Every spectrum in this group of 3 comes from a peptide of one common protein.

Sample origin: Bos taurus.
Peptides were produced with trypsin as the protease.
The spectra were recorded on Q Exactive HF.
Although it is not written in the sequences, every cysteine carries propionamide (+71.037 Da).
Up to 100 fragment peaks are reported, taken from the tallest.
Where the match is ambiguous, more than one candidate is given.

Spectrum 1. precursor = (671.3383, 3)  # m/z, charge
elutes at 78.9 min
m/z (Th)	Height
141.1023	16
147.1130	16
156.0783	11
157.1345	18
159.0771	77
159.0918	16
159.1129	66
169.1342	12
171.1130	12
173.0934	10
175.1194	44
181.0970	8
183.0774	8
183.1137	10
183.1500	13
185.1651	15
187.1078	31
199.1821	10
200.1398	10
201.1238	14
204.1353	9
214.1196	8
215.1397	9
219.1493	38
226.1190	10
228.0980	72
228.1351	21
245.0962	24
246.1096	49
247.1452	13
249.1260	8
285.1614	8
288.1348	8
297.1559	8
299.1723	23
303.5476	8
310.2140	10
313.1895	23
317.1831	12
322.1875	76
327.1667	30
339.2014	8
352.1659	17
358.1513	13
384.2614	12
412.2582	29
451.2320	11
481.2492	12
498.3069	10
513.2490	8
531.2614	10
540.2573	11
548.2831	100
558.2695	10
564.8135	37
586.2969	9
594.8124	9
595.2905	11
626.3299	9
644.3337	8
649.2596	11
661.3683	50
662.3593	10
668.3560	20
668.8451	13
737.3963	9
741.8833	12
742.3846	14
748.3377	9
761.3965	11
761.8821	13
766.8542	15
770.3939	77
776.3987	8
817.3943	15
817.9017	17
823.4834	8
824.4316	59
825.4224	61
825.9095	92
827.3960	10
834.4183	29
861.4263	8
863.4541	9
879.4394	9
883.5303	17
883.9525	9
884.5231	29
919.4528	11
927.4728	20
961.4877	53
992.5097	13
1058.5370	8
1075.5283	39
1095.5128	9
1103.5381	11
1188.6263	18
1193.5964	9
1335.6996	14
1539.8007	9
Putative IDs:
  SASVQGFFLNHYLPEFR (almost certain)
Assigned peaks: 175.1194 [y1]; 322.1875 [y2]; 451.2320 [y3]; 226.1190 [y3^2+]; 548.2831 [y4]; 661.3683 [y5]; 824.4316 [y6]; 961.4877 [y7]; 481.2492 [y7^2+]; 1075.5283 [y8]; 1188.6263 [y9]; 594.8124 [y9^2+]; 1335.6996 [y10]; 668.3560 [y10^2+]; 741.8833 [y11^2+]; 770.3939 [y12^2+]; 834.4183 [y13^2+]; 883.9525 [y14^2+]; 927.4728 [y15^2+]; 159.0771 [b2]; 246.1096 [b3]; 919.4528 [b16^2+]; 531.2614 [y4-NH3]; 644.3337 [y5-NH3]; 586.2969 [y9-NH3^2+]; 761.3965 [y12-H2O^2+]; 761.8821 [y12-NH3^2+]; 825.4224 [y13-H2O^2+]; 825.9095 [y13-NH3^2+]; 228.0980 [b3-H2O]; 327.1667 [b4-H2O]; 159.1129 [int(SV-CO)]; 187.1078 [int(SV)]; 200.1398 [int(VQ-CO)]; 228.1351 [int(VQ)]; 352.1659 [int(GFF)]; 742.3846 [y11^2+ 13C]

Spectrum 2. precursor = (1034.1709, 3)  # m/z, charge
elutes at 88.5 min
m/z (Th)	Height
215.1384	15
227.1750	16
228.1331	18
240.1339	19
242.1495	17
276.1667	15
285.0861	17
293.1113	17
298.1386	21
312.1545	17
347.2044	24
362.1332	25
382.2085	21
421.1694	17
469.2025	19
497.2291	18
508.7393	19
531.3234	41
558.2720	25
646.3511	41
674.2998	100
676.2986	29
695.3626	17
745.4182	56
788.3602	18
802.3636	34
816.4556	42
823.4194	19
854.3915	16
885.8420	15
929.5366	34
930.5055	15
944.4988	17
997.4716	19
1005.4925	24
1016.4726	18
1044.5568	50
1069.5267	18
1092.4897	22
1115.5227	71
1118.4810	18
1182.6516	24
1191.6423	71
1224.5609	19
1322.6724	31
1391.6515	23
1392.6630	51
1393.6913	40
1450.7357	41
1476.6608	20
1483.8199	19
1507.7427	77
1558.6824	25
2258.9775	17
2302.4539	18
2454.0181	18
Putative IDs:
  QEYPQGVDVVYESVGGAMFDLAVDALATR (almost certain)
Assigned peaks: 276.1667 [y2]; 347.2044 [y3]; 531.3234 [y5]; 646.3511 [y6]; 745.4182 [y7]; 816.4556 [y8]; 929.5366 [y9]; 1044.5568 [y10]; 1191.6423 [y11]; 1322.6724 [y12]; 1393.6913 [y13]; 1450.7357 [y14]; 1507.7427 [y15]; 421.1694 [b3]; 802.3636 [b7]; 1016.4726 [b9]; 1115.5227 [b10]; 1476.6608 [b13-H2O]; 293.1113 [int(EY)]; 382.2085 [int(PQGV)]

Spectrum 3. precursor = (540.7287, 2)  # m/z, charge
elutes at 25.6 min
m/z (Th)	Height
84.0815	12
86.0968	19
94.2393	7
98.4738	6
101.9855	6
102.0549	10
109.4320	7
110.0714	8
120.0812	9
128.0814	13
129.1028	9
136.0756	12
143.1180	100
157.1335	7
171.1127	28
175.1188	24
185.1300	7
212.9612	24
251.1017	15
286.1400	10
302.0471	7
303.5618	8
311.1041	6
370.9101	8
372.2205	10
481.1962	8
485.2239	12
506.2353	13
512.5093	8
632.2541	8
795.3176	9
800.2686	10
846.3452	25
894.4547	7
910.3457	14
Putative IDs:
  AVDYM[+15.9949]YM[+15.9949]R (almost certain)
Assigned peaks: 175.1188 [y1]; 632.2541 [y4]; 795.3176 [y5]; 910.3457 [y6]; 171.1127 [b2]; 286.1400 [b3]; 846.3452 [y6-CH4SO]; 143.1180 [a2]; 311.1041 [int(YM[+15.9949])]; 136.0756 [immonium Y]

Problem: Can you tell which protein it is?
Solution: Prostaglandin reductase-3 (PTGR3, Q24K16).

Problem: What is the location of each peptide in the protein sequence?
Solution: QEYPQGVDVVYESVGGAMFDLAVDALATR (235-263), SASVQGFFLNHYLPEFR (297-313), AVDYMYMR (352-359).

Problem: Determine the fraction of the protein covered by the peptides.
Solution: The protein has 377 residues and they cover 54 of them (14%).